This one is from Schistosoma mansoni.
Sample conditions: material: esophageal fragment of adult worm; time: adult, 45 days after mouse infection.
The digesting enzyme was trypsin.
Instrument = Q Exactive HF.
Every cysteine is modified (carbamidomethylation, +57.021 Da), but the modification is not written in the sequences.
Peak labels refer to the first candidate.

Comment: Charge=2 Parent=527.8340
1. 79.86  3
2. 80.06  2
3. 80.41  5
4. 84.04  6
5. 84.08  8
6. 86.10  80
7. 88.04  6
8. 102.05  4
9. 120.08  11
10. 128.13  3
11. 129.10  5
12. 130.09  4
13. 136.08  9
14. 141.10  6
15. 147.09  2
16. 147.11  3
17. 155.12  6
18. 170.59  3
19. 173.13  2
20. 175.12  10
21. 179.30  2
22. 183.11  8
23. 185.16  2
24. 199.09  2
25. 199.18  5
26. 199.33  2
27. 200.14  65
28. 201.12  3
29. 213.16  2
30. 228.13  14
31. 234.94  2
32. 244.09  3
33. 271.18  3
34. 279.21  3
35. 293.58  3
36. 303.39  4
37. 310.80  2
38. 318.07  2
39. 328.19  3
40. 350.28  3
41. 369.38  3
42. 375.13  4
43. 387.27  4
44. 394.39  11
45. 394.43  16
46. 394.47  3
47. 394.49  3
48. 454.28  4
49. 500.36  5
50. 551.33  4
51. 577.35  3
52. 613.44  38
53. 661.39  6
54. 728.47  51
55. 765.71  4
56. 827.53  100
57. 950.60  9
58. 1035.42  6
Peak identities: y_1 +R 175.12; y_3 +VI 387.27; y_4 +L 500.36; y_5 +L 613.44; y_6 +D 728.47; y_7 +V 827.53; b_2 +NI 228.13; y_2-NH3 271.18; a_2 200.14; internal IV-CO 185.16; internal IV 213.16; internal IVD 328.19; imm. L/I 86.10; imm. D 88.04
Peptide: NIVDLLVIR (99%)
Molecular formula: C48H87N13O13 | Share of listed intensity explained: 65% | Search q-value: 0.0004 | Observed mass: 1053.653 Da | Order not shown by the fragments: N1-I2, V7-I8